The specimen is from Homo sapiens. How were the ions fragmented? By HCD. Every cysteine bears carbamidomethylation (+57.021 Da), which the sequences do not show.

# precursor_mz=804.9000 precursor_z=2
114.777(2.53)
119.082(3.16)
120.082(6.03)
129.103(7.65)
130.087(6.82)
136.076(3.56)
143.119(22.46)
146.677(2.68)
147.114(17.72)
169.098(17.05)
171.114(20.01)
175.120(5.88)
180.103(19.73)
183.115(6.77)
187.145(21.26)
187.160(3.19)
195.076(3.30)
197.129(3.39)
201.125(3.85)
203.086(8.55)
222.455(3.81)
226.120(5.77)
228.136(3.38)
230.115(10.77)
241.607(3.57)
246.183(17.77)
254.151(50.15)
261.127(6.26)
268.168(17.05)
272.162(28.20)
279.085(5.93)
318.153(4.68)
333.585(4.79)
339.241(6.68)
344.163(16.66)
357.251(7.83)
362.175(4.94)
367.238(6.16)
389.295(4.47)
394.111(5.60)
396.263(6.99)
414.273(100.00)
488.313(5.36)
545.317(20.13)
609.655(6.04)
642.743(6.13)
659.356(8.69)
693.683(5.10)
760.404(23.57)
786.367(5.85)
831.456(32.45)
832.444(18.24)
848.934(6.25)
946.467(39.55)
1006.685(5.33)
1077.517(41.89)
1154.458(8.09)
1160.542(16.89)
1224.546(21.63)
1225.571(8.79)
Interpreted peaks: {"y1 +K": 147.114, "y2 +V": 246.183, "y4 +PA": 414.273, "y5 +M": 545.317, "y6 +N": 659.356, "y7 +T": 760.404, "y8 +A": 831.456, "y9 +D": 946.467, "y10 +M": 1077.517, "y11 +M(ox)": 1224.546, "b2 +AV": 171.114, "b3 +T": 272.162, "y1-H2O": 129.103, "y1-NH3": 130.087, "y4-H2O": 396.263, "b3-H2O": 254.151, "b4-H2O": 367.238, "a2": 143.119, "internal PA": 169.098, "internal VT-H2O": 183.115, "internal VT": 201.125, "internal LM(ox)": 261.127, "internal PAV": 268.168, "internal M(ox)M": 279.085, "internal TLM(ox)-H2O": 344.163, "internal TLM(ox)": 362.175, "internal M(ox)MD": 394.111}
What it could be:
  AVTLM(ox)MDATNMPAVK (confident)
Mods: oxidation on M5; Chemical formula: C67H117N17O22S3; Calculated mass: 1607.7721 Da; Precursor mass error: +8.3 ppm; Cleavages seen: 12 of 14; Source protein: Squalene synthase (FDFT1, P37268); Neutral mass: 1607.785 Da; Residues whose order the peaks leave open: A1-V2, P12-A13